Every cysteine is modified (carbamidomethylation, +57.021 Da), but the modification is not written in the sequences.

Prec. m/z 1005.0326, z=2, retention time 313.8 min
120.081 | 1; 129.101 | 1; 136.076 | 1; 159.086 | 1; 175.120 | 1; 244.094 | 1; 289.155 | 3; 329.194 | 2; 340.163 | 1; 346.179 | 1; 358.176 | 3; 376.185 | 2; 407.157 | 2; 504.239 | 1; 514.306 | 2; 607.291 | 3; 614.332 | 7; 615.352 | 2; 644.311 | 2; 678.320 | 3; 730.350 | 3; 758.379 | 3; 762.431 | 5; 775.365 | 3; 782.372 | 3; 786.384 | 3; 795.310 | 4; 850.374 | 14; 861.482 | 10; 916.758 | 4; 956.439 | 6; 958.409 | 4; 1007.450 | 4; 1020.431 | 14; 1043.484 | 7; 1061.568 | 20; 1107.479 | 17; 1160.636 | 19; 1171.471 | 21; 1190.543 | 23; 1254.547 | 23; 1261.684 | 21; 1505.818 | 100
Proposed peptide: (fo)-FLSQPFTVAEVFTGKPGR 80%; other 20%
Measured neutral mass: 2008.051 Da
Fragment matches: 120.081 immonium F | 175.120 y1 | 289.155 b2 | 329.194 y3 | 358.176 b3-H2O | 376.185 b3 | 504.239 b4 | 514.306 y5 | 615.352 y6 | 730.350 b6-H2O | 762.431 y7 | 861.482 y8 | 1061.568 y10 | 1160.636 y11 | 1261.684 y12 | 1505.818 y14

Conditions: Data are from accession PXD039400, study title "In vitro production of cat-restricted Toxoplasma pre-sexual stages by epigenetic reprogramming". The study's record names Homo sapiens and Toxoplasma gondii RH. Conditions of this sample: strain: RH AP2XII-1 mAID / AP2XI-2 mAID; material: infected human foreskin fibroblast cells; genotype: AP2XII-1 and AP2XI-2 conditional double knockdown (auxin-inducible degron); treatment: indole-3-acetic acid (AP2 depletion); time: 48 h; medium: DMEM with 10% fetal bovine serum. The digestion used trypsin. The experiment used Q Exactive HF as its mass spectrometer.